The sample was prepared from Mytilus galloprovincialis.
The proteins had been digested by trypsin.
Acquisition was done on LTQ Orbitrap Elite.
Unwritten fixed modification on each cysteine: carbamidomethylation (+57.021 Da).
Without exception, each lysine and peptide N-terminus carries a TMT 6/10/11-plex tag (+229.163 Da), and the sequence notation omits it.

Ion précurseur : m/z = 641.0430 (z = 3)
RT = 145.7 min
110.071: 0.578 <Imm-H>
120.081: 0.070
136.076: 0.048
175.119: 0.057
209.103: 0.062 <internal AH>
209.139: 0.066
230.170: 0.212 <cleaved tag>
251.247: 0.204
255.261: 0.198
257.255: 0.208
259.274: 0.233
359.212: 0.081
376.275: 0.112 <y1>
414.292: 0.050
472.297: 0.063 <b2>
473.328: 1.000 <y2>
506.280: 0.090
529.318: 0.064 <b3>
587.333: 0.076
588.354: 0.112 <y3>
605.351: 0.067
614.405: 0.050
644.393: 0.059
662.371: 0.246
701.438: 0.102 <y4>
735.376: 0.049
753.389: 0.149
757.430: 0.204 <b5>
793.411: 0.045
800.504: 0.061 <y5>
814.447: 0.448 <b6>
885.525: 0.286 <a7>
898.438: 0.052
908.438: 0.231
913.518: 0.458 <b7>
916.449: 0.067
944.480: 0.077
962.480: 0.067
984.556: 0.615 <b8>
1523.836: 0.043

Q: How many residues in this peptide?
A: Its length is 14 residues.

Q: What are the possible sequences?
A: LEGIDGVAHVIDPK [0.99]